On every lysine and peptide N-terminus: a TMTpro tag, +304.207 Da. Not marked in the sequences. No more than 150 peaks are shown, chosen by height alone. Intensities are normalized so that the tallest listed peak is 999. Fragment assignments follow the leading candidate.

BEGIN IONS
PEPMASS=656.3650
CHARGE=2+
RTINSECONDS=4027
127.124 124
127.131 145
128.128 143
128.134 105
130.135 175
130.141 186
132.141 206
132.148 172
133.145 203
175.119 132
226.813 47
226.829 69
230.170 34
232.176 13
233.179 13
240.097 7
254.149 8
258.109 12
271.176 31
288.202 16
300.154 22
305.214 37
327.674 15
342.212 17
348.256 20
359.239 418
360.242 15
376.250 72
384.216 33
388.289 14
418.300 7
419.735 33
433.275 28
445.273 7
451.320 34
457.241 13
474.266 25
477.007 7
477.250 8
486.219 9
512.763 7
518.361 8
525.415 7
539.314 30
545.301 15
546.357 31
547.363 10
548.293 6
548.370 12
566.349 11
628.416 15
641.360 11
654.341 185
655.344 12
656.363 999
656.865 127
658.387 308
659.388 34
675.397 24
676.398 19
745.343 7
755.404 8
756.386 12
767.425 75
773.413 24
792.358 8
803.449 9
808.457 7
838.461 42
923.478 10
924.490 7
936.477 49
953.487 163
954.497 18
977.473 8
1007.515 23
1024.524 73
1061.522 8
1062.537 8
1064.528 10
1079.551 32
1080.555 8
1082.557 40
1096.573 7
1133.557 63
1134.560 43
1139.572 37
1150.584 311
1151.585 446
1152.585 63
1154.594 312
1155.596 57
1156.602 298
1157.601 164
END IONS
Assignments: 175.12 is y_1 +R; 288.20 is y_2 +I; 359.24 is y_3 +A; 474.27 is y_4 +D; 545.30 is y_5 +A; 658.39 is y_6 +L; 773.41 is y_7 +D; 936.48 is y_8 +Y; 376.25 is b_1 +A; 539.31 is b_2 +Y; 654.34 is b_3 +D; 767.43 is b_4 +L; 838.46 is b_5 +A; 953.49 is b_6 +D; 1024.52 is b_7 +A; 271.18 is y_2-NH3; 342.21 is y_3-NH3; 457.24 is y_4-NH3; 641.36 is y_6-NH3; 755.40 is y_7-H2O; 756.39 is y_7-NH3; 348.26 is a_1; 656.36 is p++; 258.11 is internal ADA; 300.15 is internal DLA; 305.21 is tag ion; 127.12 is reporter ion; 127.13 is reporter ion; 128.13 is reporter ion; 128.13 is reporter ion; 130.14 is reporter ion; 130.14 is reporter ion; 132.14 is reporter ion; 132.15 is reporter ion; 133.15 is reporter ion; 360.24 is y_3 iso1; 655.34 is b_3 iso1; 656.87 is p++ iso1; 659.39 is y_6 iso1; 954.50 is b_6 iso1
Candidate: AYDLADAIR
Chance of being right: 99%
Modified residues: only the fixed ones; Molecular formula: C52[13C]7H95N13[15N]2O18; Intensity explained: 64%; Bond coverage: 8 of 8; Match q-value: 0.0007; Protein match: ATP-dependent 6-phosphofructokinase (pfkA, Q6MI00); Precursor neutral mass: 1310.715 Da; Stretches of unproven order: none

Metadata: The sample analysed here came from Bdellovibrio bacteriovorus HD100. Sample details: strain: HD100 and K-12 MG1655; material: cell pellet; genotype: wild type; medium: Ca/HEPES buffer. Proteolytic enzyme: trypsin. Measurements were performed with Orbitrap Fusion Lumos as the instrument.